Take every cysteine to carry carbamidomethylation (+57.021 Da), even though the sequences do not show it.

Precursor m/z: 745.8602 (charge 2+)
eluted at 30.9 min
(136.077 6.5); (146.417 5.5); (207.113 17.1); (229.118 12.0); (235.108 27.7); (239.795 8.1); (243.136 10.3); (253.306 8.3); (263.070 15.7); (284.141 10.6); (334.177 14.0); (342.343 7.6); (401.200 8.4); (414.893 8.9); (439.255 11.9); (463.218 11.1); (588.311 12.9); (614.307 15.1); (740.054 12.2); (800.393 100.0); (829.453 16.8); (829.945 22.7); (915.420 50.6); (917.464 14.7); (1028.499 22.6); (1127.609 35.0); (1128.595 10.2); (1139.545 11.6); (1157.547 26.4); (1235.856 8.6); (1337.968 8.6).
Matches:
1. AYVEIDPDNGEIR, almost certain
Mods: none
Molecular formula: C64H99N17O24
Bonds covered: 6 of 12
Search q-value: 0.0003
Neutral mass: 1489.706 Da
Cleavage: one end was not made by the enzyme
Residues whose order the peaks leave open: A1-Y2, P7-D8, N9-R13
Annotation: y5 (588.311), y7 (800.393), y8 (915.420), y9 (1028.499), y10 (1157.547), b2 (235.108), b3 (334.177), b4 (463.218), y10-H2O (1139.545), a2 (207.113), internal-VE (229.118), internal-EI (243.136), Imm-Y (136.077)

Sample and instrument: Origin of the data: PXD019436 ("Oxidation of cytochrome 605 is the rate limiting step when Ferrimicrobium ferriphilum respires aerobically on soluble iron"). The sample is from Ferrimicrobium acidiphilum DSM 19497. Sample details: strain: DSM 19497; material: cells. Proteins were subjected to digestion with trypsin. Fragmentation: HCD; instrument: Orbitrap Fusion.